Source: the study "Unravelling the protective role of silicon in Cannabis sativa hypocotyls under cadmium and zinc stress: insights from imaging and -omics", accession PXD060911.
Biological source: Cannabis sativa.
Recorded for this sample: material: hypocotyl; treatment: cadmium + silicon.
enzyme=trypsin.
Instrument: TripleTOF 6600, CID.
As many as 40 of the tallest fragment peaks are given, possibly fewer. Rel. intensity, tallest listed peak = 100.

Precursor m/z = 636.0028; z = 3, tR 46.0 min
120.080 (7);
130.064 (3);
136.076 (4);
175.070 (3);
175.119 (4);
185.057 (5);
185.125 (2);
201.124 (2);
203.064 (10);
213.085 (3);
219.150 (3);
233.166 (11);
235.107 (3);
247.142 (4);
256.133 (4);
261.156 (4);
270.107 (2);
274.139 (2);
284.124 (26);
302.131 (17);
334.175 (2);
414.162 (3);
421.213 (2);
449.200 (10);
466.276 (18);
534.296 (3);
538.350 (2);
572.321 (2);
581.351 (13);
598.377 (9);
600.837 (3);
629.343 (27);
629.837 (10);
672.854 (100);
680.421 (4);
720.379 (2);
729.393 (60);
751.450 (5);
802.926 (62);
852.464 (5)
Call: DSVFLSGGPDYAVPLGRR
Estimated confidence: 0.99
Alternative assignments: none
PTMs: none | Elemental formula: C85H132N24O26 | Monoisotopic mass: 1904.9745 Da | Precursor mass error: +6.3 ppm | Cleavages seen: 10 of 17 | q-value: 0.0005 | Protein: Peroxidase (LOC115708240, A0A803QU24) | Species: Cannabis sativa
Assigned peaks: 175.119 = y1, 598.377 = y5, 466.276 = y8^2+, 572.321 = y10^2+, 600.837 = y11^2+, 629.343 = y12^2+, 672.854 = y13^2+, 729.393 = y14^2+, 802.926 = y15^2+, 852.464 = y16^2+, 203.064 = b2, 302.131 = b3, 449.200 = b4, 581.351 = y5-NH3, 680.421 = y6-NH3, 751.450 = y7-NH3, 720.379 = y14-H2O^2+, 185.057 = b2-H2O, 284.124 = b3-H2O, 175.070 = a2, 274.139 = a3, 201.124 = int. LS, 213.085 = int. PD, 219.150 = int. VF-CO, 235.107 = int. YA, 247.142 = int. VF, 270.107 = int. GPD, 334.175 = int. SVF, 120.080 = immonium F, 136.076 = immonium Y